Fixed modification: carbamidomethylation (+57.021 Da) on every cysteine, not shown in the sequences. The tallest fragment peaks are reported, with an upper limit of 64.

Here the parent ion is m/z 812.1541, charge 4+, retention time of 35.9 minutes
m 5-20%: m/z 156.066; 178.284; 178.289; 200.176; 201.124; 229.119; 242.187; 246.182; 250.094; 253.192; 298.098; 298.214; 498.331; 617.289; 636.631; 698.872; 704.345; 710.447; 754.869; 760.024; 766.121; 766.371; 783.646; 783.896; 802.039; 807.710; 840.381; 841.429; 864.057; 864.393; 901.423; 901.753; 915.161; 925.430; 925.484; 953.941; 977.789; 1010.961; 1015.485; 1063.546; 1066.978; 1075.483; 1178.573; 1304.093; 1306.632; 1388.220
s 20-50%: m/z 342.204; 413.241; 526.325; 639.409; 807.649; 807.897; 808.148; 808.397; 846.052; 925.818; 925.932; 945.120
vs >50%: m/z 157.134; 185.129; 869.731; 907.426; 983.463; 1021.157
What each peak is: 157.134 a2, 185.129 b2, 201.124 int. SI, 229.119 int. LD, 246.182 y2, 298.214 b3, 342.204 int. LLD, 413.241 b4, 498.331 a5, 526.325 b5, 617.289 y16+++, 639.409 b6, 698.872 b13++, 704.345 y12++, 710.447 b7, 754.869 y13++, 760.024 y20+++, 766.121 y27++++, 766.371 y27++++ isotope, 807.649 p-H2O++++, 807.710 y21+++, 807.897 p-NH3++++, 808.148 p-NH3++++ isotope, 808.397 p-NH3++++ 2nd isotope, 846.052 y22+++, 869.731 y23+++, 907.426 y24+++, 925.430 y16++, 925.932 y16++ isotope, 945.120 y25+++, 953.941 y17++, 983.463 y26+++, 1010.961 y18++, 1021.157 y27+++, 1063.546 y9, 1066.978 y19-NH3++, 1075.483 y19++, 1178.573 y10, 1304.093 y23++, 1306.632 y11
Best candidate: ALLDILADE[Methyl]KENGPEDTTQDDDMKQSIVK (tentative) or ALLDILAD[Methyl]EKENGPEDTTQDDDMKQSIVK (doubtful) or ALLDILADEKE[Methyl]NGPEDTTQDDDMKQSIVK (doubtful) or ALLDILADEK[Methyl]ENGPEDTTQDDDMKQSIVK (doubtful)
These differ only in where the modification sits.
From protein: RNA polymerase sigma factor RpoS (rpoS, P13445) | Location: 233-261

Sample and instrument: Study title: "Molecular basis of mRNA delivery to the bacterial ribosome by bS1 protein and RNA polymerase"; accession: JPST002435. Source organism: Escherichia coli. Experimental condition: fraction: peptide SEC fraction 6. Peptides were produced with trypsin as the protease. Spectra from Orbitrap Fusion Lumos, fragmentation method HCD.